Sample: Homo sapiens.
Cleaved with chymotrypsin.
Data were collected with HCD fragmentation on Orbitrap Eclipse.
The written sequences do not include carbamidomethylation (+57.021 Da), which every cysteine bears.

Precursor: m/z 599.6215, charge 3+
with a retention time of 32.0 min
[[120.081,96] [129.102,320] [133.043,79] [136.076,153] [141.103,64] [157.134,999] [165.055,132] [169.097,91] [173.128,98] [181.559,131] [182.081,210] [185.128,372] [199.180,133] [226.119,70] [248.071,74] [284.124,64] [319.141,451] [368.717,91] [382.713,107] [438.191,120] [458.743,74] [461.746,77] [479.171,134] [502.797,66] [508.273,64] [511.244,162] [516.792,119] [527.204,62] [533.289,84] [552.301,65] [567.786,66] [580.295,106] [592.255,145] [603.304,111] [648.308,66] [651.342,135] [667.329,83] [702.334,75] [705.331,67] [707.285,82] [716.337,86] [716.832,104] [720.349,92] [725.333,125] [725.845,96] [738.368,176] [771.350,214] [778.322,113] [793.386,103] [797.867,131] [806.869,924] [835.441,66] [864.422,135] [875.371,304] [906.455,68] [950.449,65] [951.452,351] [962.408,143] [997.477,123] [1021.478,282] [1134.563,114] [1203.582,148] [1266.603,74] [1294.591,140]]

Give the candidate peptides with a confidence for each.
1) AIAGGRTHASPADLCHY	almost certain

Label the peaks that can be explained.
133.043 immonium C(cam) | 136.076 immonium Y | 141.103 internal-PA-CO | 157.134 a2 | 169.097 internal-PA | 182.081 y1 | 185.128 b2 | 284.124 internal-PAD | 319.141 y2 | 382.713 b8++ | 438.191 y7++ | 461.746 b10++ | 479.171 y3 | 592.255 y4 | 603.304 b13++ | 651.342 b14-NH3++ | 705.331 y12-H2O++ | 707.285 y5 | 771.350 y14++ | 778.322 y6 | 797.867 y15-H2O++ | 806.869 y15++ | 875.371 y7 | 962.408 y8

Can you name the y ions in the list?
y1, y2, y3, y4, y5, y6, y7, y8, y14 and y15.